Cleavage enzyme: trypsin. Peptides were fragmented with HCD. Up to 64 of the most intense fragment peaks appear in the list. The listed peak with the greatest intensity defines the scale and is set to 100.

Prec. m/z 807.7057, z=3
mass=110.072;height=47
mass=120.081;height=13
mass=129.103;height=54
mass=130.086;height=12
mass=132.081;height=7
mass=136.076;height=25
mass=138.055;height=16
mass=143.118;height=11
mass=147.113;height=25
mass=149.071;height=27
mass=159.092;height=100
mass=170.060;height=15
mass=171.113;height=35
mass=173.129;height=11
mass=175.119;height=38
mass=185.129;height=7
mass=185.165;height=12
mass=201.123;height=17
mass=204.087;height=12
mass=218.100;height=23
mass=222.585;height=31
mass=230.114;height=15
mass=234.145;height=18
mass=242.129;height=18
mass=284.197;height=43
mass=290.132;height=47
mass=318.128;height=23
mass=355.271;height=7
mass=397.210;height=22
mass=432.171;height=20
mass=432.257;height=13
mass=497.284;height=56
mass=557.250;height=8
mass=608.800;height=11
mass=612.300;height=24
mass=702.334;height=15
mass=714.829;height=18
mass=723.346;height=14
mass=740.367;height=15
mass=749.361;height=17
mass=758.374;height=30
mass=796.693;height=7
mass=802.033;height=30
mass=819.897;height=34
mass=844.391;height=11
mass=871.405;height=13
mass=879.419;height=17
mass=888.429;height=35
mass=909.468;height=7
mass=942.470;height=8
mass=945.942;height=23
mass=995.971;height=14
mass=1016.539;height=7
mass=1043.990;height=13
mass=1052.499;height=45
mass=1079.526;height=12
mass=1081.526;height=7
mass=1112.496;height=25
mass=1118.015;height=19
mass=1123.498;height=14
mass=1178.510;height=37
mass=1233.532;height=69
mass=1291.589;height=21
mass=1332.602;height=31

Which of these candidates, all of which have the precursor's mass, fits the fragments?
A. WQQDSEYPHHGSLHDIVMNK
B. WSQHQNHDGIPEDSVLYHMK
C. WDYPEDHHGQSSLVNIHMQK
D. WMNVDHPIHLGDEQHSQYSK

The answer is D. Series b and y, matched ions: 2 for A, 2 for B, 2 for C and 15 for D.

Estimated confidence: 0.99
Explained peaks: immonium H 110.07; y1-H2O 129.10; y1-NH3 130.09; immonium Y 136.08; int. LG-CO 143.12; y1 147.11; immonium W 159.09; int. LG 171.11; y2 234.15; a2 290.13; b2 318.13; y3 397.21; b3 432.17; b9-NH3²⁺ 557.25; y5 612.30; y12²⁺ 714.83; y6 749.36; prec-NH3³⁺ 802.03; y14²⁺ 819.90; y15-H2O²⁺ 879.42; y15²⁺ 888.43; y16²⁺ 945.94; y18-NH3²⁺ 1043.99; y18²⁺ 1052.50; y19²⁺ 1118.02; y10 1178.51; y11 1291.59